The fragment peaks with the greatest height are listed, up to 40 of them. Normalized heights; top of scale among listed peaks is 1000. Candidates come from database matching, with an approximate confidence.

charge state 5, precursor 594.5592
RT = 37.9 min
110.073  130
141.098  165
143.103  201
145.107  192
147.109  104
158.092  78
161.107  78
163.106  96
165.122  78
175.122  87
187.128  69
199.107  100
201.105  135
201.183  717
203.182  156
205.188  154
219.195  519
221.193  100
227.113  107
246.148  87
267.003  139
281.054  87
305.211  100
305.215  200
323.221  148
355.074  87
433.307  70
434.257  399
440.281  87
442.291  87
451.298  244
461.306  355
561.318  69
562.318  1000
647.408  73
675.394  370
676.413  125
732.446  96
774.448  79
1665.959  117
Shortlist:
1. [iTRAQ8plex]-EQIVPK[iTRAQ8plex]PEEEVAQK[iTRAQ8plex]K[iTRAQ8plex] 0.90
Theoretical neutral mass: 2967.7680 Da
Precursor mass error: -2.8 ppm
Matched intensity: 32%
Backbone bonds with an ion: 5 of 14
Protein match: Large ribosomal subunit protein uL22 (RPL17, P18621)
Location: 154-168
Organism: Homo sapiens
Observed mass: 2967.760 Da
Residues the ladder does not order: P5-K6, P7-K15
Annotated peaks:
ion	m/z
y9	1665.959
y11+++	732.446
b1	434.257
b2	562.318
b3	675.394
y1-H2O	433.307
a3	647.408
cleaved tag	305.215

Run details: Sample origin: Homo sapiens. Sample details: strain: Calu-3; material: cells. Proteins were subjected to digestion with trypsin. Measurements were performed with TripleTOF 5600 as the instrument.